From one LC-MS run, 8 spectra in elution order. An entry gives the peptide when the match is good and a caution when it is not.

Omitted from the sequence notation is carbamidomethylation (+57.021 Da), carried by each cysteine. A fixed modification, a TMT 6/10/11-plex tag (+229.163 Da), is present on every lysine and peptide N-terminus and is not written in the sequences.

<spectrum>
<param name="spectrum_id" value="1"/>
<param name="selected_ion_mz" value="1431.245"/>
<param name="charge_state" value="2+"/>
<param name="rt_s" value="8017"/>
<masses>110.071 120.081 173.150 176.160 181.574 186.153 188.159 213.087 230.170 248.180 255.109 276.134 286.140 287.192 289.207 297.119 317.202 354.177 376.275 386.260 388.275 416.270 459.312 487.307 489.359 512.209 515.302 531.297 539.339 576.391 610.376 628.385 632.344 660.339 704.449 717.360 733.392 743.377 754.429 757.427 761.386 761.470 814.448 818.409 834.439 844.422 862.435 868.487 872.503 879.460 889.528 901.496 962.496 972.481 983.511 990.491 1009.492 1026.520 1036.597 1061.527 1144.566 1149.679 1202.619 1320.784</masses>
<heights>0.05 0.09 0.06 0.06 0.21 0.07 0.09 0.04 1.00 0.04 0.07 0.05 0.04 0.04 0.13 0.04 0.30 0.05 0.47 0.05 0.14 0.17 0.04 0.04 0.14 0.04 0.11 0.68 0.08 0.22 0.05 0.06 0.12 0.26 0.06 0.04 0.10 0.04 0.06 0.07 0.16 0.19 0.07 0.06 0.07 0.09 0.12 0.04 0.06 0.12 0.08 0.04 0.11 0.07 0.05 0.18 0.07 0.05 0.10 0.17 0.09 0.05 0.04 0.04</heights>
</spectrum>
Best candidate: SVDETTQAM[+15.9949]AFDGIIFQGQSLK with an M+1 precursor
Conf.: 99%
Calculated mass: 2859.4730 Da
Matched intensity: 73%
Order not shown by the fragments: M9-I14
Ions assigned: 120.081 = F immonium, 230.170 = tag ion, 276.134 = internal-FQ, 286.140 = internal-DGI, 289.207 = a1, 317.202 = b1, 376.275 = y1, 388.275 = a2, 416.270 = b2, 489.359 = y2, 531.297 = b3, 576.391 = y3, 632.344 = a4, 660.339 = b4, 704.449 = y4, 733.392 = a5, 743.377 = b5-18, 761.386 = b5, 761.470 = y5, 834.439 = a6, 844.422 = b6-18, 862.435 = b6, 872.503 = y6-17, 889.528 = y6, 962.496 = a7, 972.481 = b7-18, 990.491 = b7, 1036.597 = y7, 1061.527 = b8, 1144.566 = b9-64, 1149.679 = y8

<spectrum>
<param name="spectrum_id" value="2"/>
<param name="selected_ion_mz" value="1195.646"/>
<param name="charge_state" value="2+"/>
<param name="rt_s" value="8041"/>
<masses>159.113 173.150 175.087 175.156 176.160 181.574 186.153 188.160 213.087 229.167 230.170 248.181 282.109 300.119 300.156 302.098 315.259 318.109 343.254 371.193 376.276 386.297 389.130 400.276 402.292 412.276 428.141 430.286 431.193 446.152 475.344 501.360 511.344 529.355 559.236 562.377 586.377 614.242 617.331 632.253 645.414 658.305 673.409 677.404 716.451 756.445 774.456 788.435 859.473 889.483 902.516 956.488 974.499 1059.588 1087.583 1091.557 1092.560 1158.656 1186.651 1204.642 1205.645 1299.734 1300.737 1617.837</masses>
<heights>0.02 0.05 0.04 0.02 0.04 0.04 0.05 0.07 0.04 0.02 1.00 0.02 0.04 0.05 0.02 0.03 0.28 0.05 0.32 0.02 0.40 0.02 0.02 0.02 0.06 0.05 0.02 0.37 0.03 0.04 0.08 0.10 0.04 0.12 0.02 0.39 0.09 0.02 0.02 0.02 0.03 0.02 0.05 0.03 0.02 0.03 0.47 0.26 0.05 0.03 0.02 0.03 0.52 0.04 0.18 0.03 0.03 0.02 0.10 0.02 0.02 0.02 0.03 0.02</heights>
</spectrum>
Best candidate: ISVGSDADLVIW[+15.9949]DPDSVK
Conf.: 90%
Calculated mass: 2389.2783 Da
Matched intensity: 89%
Order not shown by the fragments: none
Ions assigned: 213.087 = internal-DP, 230.170 = tag ion, 282.109 = internal-PDS-18, 300.119 = internal-PDS, 300.156 = internal-ADL, 302.098 = internal-DAD, 315.259 = a1, 318.109 = internal-W[+15.9949]D, 343.254 = b1, 376.276 = y1, 389.130 = internal-SDAD, 402.292 = a2, 412.276 = b2-18, 430.286 = b2, 431.193 = internal-IW[+15.9949]D, 475.344 = y2, 501.360 = a3, 511.344 = b3-18, 529.355 = b3, 562.377 = y3, 586.377 = b4, 645.414 = a5, 673.409 = b5, 677.404 = y4, 756.445 = y5-18, 774.456 = y5, 788.435 = b6, 859.473 = b7, 889.483 = y6, 956.488 = b8-18, 974.499 = b8, 1059.588 = a9, 1087.583 = b9, 1091.557 = y7, 1092.560 = y7 isotope, 1158.656 = a10, 1186.651 = b10, 1204.642 = y8, 1205.645 = y8 isotope, 1299.734 = b11, 1300.737 = b11 isotope

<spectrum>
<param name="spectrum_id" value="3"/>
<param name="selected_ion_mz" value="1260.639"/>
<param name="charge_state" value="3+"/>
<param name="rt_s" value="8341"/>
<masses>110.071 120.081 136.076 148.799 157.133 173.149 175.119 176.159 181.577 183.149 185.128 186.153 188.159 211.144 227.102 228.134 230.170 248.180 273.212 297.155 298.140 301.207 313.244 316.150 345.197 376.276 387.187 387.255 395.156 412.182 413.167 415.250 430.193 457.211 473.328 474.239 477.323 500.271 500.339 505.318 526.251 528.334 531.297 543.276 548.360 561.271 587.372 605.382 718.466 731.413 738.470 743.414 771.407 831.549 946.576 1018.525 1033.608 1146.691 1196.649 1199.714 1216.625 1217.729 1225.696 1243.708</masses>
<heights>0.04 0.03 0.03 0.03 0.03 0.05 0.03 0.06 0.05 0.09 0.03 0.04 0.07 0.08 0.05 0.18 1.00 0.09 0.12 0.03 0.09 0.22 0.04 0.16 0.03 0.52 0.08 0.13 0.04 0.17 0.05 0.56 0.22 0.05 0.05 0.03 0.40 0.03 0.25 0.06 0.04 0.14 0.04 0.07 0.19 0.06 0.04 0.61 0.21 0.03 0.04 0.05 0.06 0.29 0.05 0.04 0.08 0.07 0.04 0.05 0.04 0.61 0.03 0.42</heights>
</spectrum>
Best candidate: ANIPIM[+15.9949]DTGENPEVPFPRDMIDLEANFEK with an M+3 precursor
Conf.: 25%
Competing matches: ANIPIMDTGENPEVPFPRDM[+15.9949]IDLEANFEK with an M+3 precursor - 10%
The doubt is over which residue is modified.
Ions assigned (first sequence): 120.081 = F immonium, 230.170 = tag ion, 273.212 = a1, 301.207 = b1, 376.276 = y1, 387.255 = a2, 415.250 = b2, 500.339 = a3, 505.318 = y2, 528.334 = b3, 531.297 = y7-18^2+, 738.470 = b5

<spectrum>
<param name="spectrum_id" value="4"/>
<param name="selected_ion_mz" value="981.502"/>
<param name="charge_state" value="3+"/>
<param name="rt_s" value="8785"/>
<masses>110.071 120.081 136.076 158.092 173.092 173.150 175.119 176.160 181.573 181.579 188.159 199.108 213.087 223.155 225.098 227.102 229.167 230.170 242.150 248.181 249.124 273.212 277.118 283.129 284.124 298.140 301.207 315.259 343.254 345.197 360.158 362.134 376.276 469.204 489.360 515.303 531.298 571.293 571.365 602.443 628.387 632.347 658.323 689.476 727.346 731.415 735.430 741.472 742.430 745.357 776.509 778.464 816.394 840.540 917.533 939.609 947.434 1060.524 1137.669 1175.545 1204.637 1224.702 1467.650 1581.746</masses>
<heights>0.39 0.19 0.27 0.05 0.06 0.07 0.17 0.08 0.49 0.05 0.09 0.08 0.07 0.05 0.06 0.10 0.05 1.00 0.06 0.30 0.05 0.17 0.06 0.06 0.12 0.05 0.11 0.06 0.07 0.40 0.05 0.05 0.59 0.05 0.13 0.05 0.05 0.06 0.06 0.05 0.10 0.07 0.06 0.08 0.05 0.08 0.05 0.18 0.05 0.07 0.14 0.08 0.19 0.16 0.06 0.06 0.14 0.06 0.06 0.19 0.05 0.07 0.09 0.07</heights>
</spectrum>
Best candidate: DPESSAMLDYELHSDFVSSLIK with an M+1 precursor
Conf.: 99%
Calculated mass: 2940.4832 Da
Matched intensity: 56%
Order not shown by the fragments: P2-E3, Y10-E11, L12-H13, D15-V17
Ions assigned: 110.071 = H immonium, 120.081 = F immonium, 136.076 = Y immonium, 199.108 = internal-PE-28, 225.098 = internal-HS, 227.102 = internal-PE, 230.170 = tag ion, 345.197 = b1, 360.158 = internal-MLD, 376.276 = y1, 489.360 = y2, 571.293 = b3, 602.443 = y3, 658.323 = b4, 689.476 = y4, 727.346 = b5-18, 745.357 = b5, 776.509 = y5, 816.394 = b6, 947.434 = b7, 1060.524 = b8, 1137.669 = y8, 1175.545 = b9, 1224.702 = y9, 1467.650 = b11

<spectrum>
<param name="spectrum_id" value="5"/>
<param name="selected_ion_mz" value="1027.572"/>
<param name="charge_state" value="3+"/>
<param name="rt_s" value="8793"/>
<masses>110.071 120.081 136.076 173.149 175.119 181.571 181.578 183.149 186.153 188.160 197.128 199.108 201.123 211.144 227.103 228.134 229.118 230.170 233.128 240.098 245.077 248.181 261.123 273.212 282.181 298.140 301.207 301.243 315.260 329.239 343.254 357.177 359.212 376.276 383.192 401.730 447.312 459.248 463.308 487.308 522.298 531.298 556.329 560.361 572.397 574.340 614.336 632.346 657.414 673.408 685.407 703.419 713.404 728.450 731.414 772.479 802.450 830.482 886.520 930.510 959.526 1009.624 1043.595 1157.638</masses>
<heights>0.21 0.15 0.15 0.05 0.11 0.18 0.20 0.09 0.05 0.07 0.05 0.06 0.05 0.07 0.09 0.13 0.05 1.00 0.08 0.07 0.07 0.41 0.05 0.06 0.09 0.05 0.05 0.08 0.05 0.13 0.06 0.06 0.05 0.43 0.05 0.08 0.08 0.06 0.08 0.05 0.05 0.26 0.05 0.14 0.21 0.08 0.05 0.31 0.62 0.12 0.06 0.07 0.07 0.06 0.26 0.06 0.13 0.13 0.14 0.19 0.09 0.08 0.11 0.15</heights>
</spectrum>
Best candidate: VASSVEQLNIIEDEVSQPLAAPPSK with an M+1 precursor
Conf.: 99%
Calculated mass: 3078.6854 Da
Matched intensity: 43%
Order not shown by the fragments: A2-S3, I10-Q17, P18-A20
Ions assigned: 230.170 = tag ion, 282.181 = internal-PLA, 301.243 = a1, 329.239 = b1, 357.177 = internal-VEQ, 376.276 = y1, 463.308 = y2, 487.308 = b3, 556.329 = b4-18, 560.361 = y3, 574.340 = b4, 657.414 = y4, 673.408 = b5, 728.450 = y5, 802.450 = b6, 930.510 = b7, 1009.624 = y8, 1043.595 = b8, 1157.638 = b9

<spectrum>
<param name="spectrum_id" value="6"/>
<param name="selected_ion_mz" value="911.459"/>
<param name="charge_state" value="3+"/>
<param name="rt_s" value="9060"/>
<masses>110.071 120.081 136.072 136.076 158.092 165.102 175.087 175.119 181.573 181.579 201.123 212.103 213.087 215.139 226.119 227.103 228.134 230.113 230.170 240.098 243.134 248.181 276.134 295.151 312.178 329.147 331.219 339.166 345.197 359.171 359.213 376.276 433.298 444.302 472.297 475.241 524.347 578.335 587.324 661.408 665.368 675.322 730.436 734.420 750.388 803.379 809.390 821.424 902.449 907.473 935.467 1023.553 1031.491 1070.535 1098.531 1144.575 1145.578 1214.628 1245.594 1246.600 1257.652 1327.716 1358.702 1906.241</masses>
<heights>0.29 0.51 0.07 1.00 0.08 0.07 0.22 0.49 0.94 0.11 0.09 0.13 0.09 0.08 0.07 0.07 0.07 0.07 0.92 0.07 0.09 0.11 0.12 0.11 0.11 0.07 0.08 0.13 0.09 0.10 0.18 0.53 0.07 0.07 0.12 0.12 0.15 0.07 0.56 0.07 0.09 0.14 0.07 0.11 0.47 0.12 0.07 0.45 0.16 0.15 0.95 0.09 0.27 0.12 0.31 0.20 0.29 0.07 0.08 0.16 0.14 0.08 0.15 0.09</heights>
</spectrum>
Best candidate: EIDYANYFQTLIEVQAEYHR with an M+1 precursor
Conf.: 99%
Calculated mass: 2730.3492 Da
Matched intensity: 71%
Order not shown by the fragments: A16-E17
Ions assigned: 110.071 = H immonium, 120.081 = F immonium, 136.076 = Y immonium, 158.092 = y1-17, 175.119 = y1, 212.103 = internal-QT-18, 215.139 = internal-TL, 228.134 = internal-VQ, 230.113 = internal-QT, 230.170 = tag ion, 243.134 = internal-IE, 276.134 = internal-FQ, 295.151 = y2-17, 312.178 = y2, 329.147 = internal-QAE, 331.219 = a1, 359.213 = b1, 444.302 = a2, 472.297 = b2, 475.241 = y3, 587.324 = b3, 675.322 = y5, 750.388 = b4, 803.379 = y6, 821.424 = b5, 902.449 = y7, 907.473 = a6, 935.467 = b6, 1031.491 = y8, 1070.535 = a7, 1098.531 = b7, 1144.575 = y9, 1145.578 = y9 isotope, 1245.594 = b8, 1246.600 = b8 isotope, 1257.652 = y10, 1358.702 = y11

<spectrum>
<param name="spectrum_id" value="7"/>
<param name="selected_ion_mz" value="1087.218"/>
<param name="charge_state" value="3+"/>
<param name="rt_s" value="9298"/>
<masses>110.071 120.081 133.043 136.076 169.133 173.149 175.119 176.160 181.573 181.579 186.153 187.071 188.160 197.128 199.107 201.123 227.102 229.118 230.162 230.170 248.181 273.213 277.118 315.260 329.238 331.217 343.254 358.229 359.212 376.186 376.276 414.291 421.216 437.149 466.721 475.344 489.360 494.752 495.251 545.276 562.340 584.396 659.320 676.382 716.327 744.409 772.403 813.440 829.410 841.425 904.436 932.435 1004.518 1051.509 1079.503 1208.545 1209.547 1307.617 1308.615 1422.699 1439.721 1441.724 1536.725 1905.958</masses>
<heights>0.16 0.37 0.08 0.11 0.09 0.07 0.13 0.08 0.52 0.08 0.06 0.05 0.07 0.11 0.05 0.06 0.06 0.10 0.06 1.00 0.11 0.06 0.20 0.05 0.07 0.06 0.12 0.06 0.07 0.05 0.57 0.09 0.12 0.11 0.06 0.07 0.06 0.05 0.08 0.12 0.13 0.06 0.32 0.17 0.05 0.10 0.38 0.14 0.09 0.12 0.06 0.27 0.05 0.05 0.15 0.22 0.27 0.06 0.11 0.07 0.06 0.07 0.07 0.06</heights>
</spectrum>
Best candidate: EGENICFEVLDAVLPVMNNAHNGEK with an M+2 precursor
Conf.: 99%
Calculated mass: 3256.6262 Da
Matched intensity: 60%
Order not shown by the fragments: G2-E3, L10-L14, P15-A20, G23-E24
Ions assigned: 110.071 = H immonium, 120.081 = F immonium, 133.043 = C(cam) immonium, 230.170 = tag ion, 331.217 = a1, 359.212 = b1, 376.186 = internal-FEV, 376.276 = y1, 437.149 = internal-CFE, 545.276 = b3, 562.340 = y3, 659.320 = b4, 676.382 = y4, 744.409 = a5, 772.403 = b5, 813.440 = y5, 904.436 = a6, 932.435 = b6, 1051.509 = a7, 1079.503 = b7, 1208.545 = b8, 1209.547 = b8 isotope, 1307.617 = b9, 1308.615 = b9 isotope, 1422.699 = y11-17, 1439.721 = y11

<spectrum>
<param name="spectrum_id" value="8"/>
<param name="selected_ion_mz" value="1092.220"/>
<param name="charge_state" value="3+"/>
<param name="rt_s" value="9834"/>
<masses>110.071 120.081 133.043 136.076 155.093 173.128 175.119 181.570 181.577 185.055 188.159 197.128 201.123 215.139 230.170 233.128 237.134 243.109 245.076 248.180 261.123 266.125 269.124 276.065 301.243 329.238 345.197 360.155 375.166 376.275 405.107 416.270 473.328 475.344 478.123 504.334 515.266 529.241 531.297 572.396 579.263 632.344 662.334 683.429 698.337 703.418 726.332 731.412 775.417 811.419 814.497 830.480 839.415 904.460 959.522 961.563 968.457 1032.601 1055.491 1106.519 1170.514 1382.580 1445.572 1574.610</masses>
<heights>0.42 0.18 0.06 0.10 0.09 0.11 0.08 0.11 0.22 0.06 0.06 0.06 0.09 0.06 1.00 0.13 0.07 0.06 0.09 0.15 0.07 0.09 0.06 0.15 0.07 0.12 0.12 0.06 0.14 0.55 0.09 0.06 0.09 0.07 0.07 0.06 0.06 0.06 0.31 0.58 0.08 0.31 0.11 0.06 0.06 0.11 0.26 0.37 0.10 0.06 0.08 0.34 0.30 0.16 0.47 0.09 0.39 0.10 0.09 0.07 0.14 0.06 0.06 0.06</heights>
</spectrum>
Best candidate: DM[+15.9949]SFLESDCDEQLLITVAFNQPVK with an M+1 precursor
Conf.: 99%
Calculated mass: 3272.6351 Da
Matched intensity: 51%
Order not shown by the fragments: M2-S3, C9-D10, Q12-V17, N20-Q21
Ions assigned: 120.081 = F immonium, 133.043 = C(cam) immonium, 230.170 = tag ion, 345.197 = b1, 376.275 = y1, 405.107 = internal-CDE, 475.344 = y2, 478.123 = internal-SDCD, 515.266 = b3-64, 572.396 = y3, 579.263 = b3, 662.334 = b4-64, 683.429 = y4-17, 698.337 = a4, 726.332 = b4, 775.417 = b5-64, 811.419 = a5, 814.497 = y5, 839.415 = b5, 904.460 = b6-64, 961.563 = y6, 968.457 = b6, 1032.601 = y7, 1055.491 = b7, 1106.519 = b8-64, 1170.514 = b8, 1445.572 = b10, 1574.610 = b11

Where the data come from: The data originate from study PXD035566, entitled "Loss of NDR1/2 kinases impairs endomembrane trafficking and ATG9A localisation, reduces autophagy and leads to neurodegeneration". The sample derives from Mus musculus. Enzyme: trypsin. The spectra come from Orbitrap Eclipse, and fragmentation was by HCD.